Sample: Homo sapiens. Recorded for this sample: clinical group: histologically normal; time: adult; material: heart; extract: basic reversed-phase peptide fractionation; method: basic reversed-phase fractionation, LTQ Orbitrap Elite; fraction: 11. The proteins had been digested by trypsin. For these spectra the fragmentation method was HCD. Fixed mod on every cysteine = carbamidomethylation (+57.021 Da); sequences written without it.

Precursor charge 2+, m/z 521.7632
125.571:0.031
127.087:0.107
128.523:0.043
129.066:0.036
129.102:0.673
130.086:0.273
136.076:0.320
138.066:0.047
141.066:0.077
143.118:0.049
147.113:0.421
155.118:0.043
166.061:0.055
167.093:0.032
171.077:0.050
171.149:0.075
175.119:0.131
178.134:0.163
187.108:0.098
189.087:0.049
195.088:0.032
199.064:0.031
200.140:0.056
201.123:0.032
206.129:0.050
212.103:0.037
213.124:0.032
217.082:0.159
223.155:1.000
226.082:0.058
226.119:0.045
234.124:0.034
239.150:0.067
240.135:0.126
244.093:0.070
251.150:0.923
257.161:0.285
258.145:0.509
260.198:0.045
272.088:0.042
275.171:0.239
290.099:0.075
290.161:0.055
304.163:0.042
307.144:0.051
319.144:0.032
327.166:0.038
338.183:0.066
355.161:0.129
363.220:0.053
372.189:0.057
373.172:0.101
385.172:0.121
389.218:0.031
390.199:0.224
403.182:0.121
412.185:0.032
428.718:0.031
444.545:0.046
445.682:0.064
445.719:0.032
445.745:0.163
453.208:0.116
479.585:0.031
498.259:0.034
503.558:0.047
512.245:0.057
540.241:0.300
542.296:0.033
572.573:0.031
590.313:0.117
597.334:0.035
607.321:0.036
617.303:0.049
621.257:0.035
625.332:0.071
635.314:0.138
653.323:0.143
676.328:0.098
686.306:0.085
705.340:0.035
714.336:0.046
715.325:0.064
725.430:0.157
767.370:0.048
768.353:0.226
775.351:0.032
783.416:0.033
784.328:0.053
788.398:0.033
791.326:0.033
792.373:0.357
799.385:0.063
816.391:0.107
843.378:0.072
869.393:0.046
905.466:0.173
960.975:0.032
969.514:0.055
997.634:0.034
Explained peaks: y_1 147.113, y_2 275.171, y_3 390.199, y_5 590.313, y_6 705.340, y_7 792.373, y_8 905.466, b_2 251.150, b_3 338.183, b_4 453.208, b_5 540.241, b_6 653.323, b_6++ 327.166, b_7 768.353, y_1-H2O 129.102, y_1-NH3 130.086, y_2-H2O 257.161, y_2-NH3 258.145, y_3-H2O 372.189, y_3-NH3 373.172, y_7-NH3 775.351, b_6-H2O 635.314, a_2 223.155, a_5 512.245, a_6 625.332, int(LS) 201.123, int(N(+0.98)Q) 244.093, int(SDS-H2O) 272.088, int(SDS) 290.099, int(LSDS) 403.182
Putative IDs: {"HLSDSIN(+0.98)QK": "near certain"}
Explained intensity: 61%; Source protein: Mitochondrial inner membrane m-AAA protease component AFG3L2 (AFG3L2, Q9Y4W6); Species: Homo sapiens; Residues the ladder does not order: none